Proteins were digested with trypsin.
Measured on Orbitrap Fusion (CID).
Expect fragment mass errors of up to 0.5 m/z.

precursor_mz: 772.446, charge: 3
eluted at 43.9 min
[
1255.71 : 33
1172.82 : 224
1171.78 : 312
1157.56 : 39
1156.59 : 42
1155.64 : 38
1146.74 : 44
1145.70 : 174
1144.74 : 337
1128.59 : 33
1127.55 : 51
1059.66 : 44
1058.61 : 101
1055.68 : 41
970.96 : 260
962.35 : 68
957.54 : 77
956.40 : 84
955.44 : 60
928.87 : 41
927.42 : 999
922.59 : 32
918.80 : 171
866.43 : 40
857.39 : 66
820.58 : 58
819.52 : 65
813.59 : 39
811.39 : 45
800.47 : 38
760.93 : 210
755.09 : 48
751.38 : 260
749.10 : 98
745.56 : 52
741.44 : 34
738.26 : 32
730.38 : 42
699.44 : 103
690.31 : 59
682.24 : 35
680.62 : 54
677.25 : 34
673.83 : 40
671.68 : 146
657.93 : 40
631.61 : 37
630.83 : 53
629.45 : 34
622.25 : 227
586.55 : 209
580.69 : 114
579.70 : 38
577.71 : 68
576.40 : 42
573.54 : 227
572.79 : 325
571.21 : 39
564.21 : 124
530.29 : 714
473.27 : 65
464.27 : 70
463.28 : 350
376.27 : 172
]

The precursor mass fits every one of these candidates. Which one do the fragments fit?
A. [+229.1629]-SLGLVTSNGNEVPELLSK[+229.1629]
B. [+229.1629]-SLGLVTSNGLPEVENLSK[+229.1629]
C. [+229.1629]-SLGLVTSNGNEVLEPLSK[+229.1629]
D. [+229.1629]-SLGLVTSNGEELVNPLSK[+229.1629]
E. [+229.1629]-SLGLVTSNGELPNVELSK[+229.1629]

(B)

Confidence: secure, 99%
Annotation: 376.27 -> y1, 463.28 -> y2, 464.27 -> y2 13C, 530.29 -> b9^2, 572.79 -> y8^2, 576.40 -> y3, 586.55 -> b10^2, 629.45 -> y9^2, 657.93 -> y10^2, 699.44 -> b5 or b12^2, 749.10 -> b13^2, 800.47 -> b6, 813.59 -> b14^2, 819.52 -> y5, 927.42 -> b16^2, 970.96 -> b17^2, 1058.61 -> b9, 1059.66 -> b9 13C, 1144.74 -> y8, 1145.70 -> y8 13C, 1171.78 -> b10, 1172.82 -> b10 13C